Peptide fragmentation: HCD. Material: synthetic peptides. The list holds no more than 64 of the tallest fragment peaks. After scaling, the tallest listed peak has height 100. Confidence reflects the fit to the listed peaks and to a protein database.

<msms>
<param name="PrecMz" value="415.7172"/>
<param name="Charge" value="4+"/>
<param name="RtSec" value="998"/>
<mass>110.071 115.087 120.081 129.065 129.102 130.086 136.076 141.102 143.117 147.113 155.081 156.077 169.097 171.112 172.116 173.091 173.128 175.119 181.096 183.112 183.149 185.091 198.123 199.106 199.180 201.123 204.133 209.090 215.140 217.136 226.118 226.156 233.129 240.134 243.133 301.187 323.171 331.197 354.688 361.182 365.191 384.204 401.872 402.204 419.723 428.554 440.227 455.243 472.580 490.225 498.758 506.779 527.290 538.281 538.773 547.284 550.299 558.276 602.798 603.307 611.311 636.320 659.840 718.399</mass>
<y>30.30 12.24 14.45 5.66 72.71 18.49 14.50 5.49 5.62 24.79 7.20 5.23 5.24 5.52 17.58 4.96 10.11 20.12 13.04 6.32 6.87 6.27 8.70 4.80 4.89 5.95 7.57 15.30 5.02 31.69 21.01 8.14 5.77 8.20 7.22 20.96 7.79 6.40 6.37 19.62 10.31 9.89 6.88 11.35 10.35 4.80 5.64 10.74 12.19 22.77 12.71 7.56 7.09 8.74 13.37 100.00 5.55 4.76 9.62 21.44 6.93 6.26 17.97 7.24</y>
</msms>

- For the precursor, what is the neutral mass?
  1658.840 Da = 4 × (m/z − 1.00728).

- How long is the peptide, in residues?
  It contains 16 residues.

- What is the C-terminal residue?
  R = arginine.

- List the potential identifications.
  #1 MLPPQPSAAHQGRGGR | very strong, 99%

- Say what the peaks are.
  110.071 (imm(H)) | 175.119 (y1) | 217.136 (a2) | 243.133 (y5-NH3^2+) | 323.171 (int(PPQ)) | 354.688 (y14^4+) | 365.191 (y11^3+) | 384.204 (y7^2+) | 419.723 (y8^2+) | 440.227 (y13^3+) | 455.243 (y9^2+) | 472.580 (y14^3+) | 498.758 (y10^2+) | 538.281 (y11-H2O^2+) | 538.773 (y11-NH3^2+) | 547.284 (y11^2+) | 602.798 (y12-NH3^2+) | 611.311 (y12^2+) | 659.840 (y13^2+)